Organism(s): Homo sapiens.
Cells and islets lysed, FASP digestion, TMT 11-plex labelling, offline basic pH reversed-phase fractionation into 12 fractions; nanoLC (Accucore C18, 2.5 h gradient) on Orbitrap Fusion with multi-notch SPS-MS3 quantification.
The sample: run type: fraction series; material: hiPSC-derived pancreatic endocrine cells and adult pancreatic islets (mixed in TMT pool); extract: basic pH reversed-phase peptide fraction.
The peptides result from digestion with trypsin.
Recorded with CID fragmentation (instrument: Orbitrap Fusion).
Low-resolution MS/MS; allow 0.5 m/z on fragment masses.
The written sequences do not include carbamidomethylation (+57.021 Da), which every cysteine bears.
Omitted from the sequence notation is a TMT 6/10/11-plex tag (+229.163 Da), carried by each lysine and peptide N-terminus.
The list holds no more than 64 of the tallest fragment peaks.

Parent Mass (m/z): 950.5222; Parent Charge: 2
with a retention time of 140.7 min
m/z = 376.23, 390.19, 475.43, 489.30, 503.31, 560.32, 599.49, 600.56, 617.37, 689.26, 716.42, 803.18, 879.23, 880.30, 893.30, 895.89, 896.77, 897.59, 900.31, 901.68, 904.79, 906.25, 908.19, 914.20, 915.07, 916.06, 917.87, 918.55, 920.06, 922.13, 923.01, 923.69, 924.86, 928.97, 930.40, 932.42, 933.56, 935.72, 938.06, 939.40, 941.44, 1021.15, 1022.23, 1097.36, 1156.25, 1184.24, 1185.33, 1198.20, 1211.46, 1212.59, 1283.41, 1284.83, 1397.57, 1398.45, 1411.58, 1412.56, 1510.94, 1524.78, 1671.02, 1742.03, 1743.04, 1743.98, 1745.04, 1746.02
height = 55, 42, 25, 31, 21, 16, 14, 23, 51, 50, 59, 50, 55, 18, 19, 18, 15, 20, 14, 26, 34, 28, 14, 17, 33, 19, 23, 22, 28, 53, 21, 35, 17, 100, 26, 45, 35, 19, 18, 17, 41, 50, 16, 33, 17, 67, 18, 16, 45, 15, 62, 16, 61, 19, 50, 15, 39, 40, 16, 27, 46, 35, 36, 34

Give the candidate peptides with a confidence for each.
  CIGENFAYVQIK, 0.99

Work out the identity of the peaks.
  376.23 y1
  390.19 b1
  489.30 y2
  503.31 b2
  560.32 b3
  617.37 y3
  689.26 b4
  716.42 y4
  803.18 b5
  879.23 y5
  880.30 y5 isotope
  941.44 precursor-H2O^2
  1021.15 b7
  1022.23 b7 isotope
  1097.36 y7
  1184.24 b8
  1185.33 b8 isotope
  1211.46 y8
  1212.59 y8 isotope
  1283.41 b9
  1397.57 y10
  1398.45 y10 isotope
  1411.58 b10
  1412.56 b10 isotope
  1510.94 y11
  1524.78 b11

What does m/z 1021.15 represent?
At m/z 1021.15: b7, corresponding to the first 7 residues (CIGENFA), charge 1+.

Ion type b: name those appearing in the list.
b1, b2, b3, b4, b5, b7, b8, b9, b10 and b11.

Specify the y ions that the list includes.
y1, y2, y3, y4, y5, y7, y8, y10 and y11.

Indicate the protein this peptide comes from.
Lanosterol 14-alpha demethylase (CYP51A1, Q16850), residues 455 to 466.